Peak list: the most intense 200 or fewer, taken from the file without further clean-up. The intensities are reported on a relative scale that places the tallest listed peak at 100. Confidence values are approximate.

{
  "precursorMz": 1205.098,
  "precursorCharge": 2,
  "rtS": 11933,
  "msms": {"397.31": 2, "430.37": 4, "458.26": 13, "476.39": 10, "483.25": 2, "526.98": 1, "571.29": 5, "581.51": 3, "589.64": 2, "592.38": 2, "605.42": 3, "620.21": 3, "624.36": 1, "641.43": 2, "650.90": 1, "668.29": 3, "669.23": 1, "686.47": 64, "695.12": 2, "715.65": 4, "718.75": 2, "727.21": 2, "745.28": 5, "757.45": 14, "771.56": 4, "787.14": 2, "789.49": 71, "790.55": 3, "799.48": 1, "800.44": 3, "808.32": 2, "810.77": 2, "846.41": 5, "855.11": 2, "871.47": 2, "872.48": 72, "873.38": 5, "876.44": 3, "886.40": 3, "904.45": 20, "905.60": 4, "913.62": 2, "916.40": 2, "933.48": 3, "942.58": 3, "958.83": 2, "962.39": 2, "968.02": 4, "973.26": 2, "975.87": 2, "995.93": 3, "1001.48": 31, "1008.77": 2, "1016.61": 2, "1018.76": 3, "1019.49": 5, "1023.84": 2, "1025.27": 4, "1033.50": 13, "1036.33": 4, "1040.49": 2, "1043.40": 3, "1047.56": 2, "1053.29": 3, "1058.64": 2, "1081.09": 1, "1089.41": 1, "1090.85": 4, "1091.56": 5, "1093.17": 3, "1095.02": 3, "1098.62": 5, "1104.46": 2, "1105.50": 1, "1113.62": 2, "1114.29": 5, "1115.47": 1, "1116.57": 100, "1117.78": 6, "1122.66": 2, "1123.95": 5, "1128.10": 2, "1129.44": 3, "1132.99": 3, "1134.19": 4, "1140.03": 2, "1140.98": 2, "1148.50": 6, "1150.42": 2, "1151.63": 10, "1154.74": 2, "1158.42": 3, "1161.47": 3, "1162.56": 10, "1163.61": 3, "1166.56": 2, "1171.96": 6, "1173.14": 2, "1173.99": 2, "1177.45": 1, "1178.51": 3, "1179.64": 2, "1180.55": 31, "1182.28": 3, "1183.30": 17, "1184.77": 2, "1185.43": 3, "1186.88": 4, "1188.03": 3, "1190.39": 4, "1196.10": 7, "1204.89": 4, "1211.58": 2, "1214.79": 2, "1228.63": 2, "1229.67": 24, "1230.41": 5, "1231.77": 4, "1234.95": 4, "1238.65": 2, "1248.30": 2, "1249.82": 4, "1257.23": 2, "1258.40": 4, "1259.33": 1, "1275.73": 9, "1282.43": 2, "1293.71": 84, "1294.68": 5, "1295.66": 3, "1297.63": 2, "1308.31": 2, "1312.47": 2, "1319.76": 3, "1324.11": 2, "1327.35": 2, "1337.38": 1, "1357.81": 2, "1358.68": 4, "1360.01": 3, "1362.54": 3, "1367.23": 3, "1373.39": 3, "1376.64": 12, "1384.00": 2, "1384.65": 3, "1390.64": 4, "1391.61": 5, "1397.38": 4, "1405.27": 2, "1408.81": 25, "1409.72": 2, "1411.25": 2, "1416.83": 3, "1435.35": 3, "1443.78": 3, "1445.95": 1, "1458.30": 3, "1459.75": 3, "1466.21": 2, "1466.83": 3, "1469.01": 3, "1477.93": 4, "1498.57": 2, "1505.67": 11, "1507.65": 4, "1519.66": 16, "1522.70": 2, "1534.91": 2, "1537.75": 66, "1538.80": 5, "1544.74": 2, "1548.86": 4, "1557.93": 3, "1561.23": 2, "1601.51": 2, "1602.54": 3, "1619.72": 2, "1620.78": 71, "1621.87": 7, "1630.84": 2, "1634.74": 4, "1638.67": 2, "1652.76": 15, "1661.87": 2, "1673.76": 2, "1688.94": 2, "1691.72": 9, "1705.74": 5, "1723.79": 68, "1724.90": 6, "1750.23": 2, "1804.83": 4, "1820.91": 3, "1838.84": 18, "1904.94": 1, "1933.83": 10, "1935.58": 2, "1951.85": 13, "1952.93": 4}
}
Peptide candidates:
1. (tmt)-VELDADEDIFEDALETISR (99%)
PTMs: a TMT 6/10/11-plex tag on the N-terminus
Elemental formula: C101[13C]4H166N23[15N]O40
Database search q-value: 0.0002
Protein: Tetratricopeptide repeat protein 39B (Ttc39b, Q8BYY4)
Location: 8-26
Species: Mus musculus
Labelled peaks: 1116.57 -> b8+; 1293.71 -> y11+; 872.48 -> b6+; 1620.78 -> b12+; 789.49 -> y7+; 1723.79 -> y15+; 1537.75 -> y13+; 686.47 -> b4+; 1180.55 -> y10+; 1001.48 -> b7+; 1408.81 -> y12+; 1229.67 -> b9+; 904.45 -> y8+; 1838.84 -> y16+; 1519.66 -> y13-H2O+; 1652.76 -> y14+; 757.45 -> b5+; 458.26 -> b2+; 1951.85 -> y17+; 1033.50 -> y9+; 1376.64 -> b10+; 1505.67 -> b11+; 1933.83 -> b15+; 1162.56 -> y10-H2O+; 476.39 -> y4+; 1275.73 -> y11-H2O+; 1691.72 -> b13+; 1621.87 -> b12+ 13C; 1724.90 -> y15+ 13C; 1294.68 -> y11+ 13C; 1538.80 -> y13+ 13C; 1705.74 -> y15-H2O+; 571.29 -> b3+; 1098.62 -> b8-H2O+; 873.38 -> b6+ 13C; 1358.68 -> b10-H2O+; 1952.93 -> y17+ 13C; 1804.83 -> b14+; 1634.74 -> y14-H2O+; 905.60 -> y8+ 13C; 430.37 -> a2+; 605.42 -> y5+; 668.29 -> b4-H2O+; 1820.91 -> y16-H2O+; 790.55 -> y7+ 13C; 1409.72 -> y12+ 13C; 669.23 -> b4-H2O+ 13C

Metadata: Organism(s): Mus musculus. Conditions of this sample: strain: NIH3T3; material: cell lysate; extract: biotinylated 20(S)-hydroxycholesterol probe pulldown; method: TMT6plex labelling, real-time search. Enzyme: trypsin. Acquired with CID fragmentation. Expect fragment mass errors of up to 0.5 m/z.